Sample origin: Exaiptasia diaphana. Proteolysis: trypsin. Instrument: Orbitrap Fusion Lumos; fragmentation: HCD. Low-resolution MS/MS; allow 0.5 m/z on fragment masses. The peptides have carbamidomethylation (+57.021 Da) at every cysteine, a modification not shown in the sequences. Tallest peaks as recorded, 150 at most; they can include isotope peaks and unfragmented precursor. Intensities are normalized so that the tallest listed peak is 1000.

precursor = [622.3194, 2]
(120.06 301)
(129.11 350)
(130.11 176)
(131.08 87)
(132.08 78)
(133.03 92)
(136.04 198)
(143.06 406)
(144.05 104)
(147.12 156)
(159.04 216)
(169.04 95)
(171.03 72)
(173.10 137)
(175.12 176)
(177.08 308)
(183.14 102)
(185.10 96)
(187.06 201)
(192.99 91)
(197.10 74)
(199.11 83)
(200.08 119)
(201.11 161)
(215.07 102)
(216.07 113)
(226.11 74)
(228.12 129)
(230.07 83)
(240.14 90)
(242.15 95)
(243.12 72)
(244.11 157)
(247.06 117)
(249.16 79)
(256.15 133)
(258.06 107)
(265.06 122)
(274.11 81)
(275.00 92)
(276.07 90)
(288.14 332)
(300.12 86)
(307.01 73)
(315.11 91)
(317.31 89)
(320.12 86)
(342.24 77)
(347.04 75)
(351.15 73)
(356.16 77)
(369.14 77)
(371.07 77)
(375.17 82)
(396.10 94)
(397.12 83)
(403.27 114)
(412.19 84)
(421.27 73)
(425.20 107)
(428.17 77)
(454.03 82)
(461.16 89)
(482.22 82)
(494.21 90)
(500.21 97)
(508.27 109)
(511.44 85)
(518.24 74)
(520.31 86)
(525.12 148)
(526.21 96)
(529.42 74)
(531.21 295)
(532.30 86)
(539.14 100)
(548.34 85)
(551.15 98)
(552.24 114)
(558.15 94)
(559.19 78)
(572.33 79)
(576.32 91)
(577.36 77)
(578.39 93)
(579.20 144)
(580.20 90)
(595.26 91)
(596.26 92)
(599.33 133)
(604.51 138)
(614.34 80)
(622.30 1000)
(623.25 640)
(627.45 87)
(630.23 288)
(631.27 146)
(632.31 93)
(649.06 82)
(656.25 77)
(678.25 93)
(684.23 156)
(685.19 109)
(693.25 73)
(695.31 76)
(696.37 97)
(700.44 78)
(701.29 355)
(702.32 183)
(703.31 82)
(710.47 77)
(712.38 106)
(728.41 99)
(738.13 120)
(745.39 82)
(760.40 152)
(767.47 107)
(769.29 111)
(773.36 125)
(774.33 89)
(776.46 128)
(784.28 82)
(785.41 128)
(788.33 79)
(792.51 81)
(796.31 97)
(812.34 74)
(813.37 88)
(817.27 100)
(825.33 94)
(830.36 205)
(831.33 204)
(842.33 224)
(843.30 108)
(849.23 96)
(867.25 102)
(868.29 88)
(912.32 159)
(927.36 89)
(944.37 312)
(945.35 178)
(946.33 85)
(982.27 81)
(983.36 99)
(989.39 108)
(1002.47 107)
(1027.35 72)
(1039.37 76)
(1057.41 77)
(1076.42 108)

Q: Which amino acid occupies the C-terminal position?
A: Arginine (R)

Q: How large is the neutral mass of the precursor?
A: From (m/z − 1.00728) × 2 we get 1242.624 Da.

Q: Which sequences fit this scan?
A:
1. EGLNEAVQDLR (near certain, 99%)

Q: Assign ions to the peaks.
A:
159.04: a2
169.04: b2-H2O
175.12: y1
187.06: b2
288.14: y2
300.12: b3
396.10: b4-H2O
525.12: b5-H2O
531.21: y4
532.30: y4 isotope
630.23: y5
631.27: y5 isotope
695.31: b7-H2O
701.29: y6
702.32: y6 isotope
813.37: y7-NH3 or a8
830.36: y7
944.37: y8
945.35: y8 isotope
1057.41: y9